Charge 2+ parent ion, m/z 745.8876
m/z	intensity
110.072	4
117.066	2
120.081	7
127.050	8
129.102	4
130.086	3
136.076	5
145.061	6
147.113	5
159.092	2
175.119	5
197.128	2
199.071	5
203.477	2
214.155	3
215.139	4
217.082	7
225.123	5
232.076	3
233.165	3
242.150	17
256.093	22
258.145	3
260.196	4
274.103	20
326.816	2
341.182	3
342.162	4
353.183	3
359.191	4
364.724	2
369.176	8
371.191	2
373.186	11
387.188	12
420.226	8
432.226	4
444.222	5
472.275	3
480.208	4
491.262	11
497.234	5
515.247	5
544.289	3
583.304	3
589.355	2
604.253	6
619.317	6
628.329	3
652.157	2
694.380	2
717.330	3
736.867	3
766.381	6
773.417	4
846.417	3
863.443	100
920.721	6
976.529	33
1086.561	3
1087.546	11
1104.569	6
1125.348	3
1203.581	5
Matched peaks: 147.113 y1 +K; 260.196 y2 +L; 420.226 y3 +C[Carbamidomethyl]; 491.262 y4 +A; 619.317 y5 +Q; 766.381 y6 +F; 863.443 y7 +P; 432.226 y7(2+); 976.529 y8 +L; 1104.569 y9 +Q; 145.061 b2 +GS; 274.103 b3 +E; 387.188 b4 +L; 515.247 b5 +Q; 628.329 b6 +L; 129.102 y1-H2O; 130.086 y1-NH3; 846.417 y7-NH3; 1087.546 y9-NH3; 544.289 y9-NH3(2+); 127.050 b2-H2O; 256.093 b3-H2O; 369.176 b4-H2O; 497.234 b5-H2O; 117.066 a2; 359.191 a4; 199.071 int(SE-H2O); 214.155 int(LQ-CO); 217.082 int(SE); 232.076 int(AC[Carbamidomethyl]); 242.150 int(LQ); 353.183 int(ELQ-H2O); 371.191 int(ELQ); 373.186 int(PFQ); 444.222 int(PFQA); 604.253 int(PFQAC[Carbamidomethyl]); 120.081 immonium F
Putative peptide: GSELQLPFQAC[Carbamidomethyl]LK
Certainty: very high, 99%
Alternatives: n/a
Theoretical neutral mass: 1489.7599 Da
Matched intensity: 80%
Bond coverage: 11 of 12
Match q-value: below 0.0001
Protein: Pre-mRNA-processing-splicing factor 8 (Prpf8, G3V6H2)
Protein positions: 1886-1898

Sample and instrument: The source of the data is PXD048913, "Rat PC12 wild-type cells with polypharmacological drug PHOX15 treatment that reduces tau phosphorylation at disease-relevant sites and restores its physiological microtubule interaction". The sample was prepared from Rattus norvegicus. Proteins were cut into peptides with trypsin. Spectra from Q Exactive.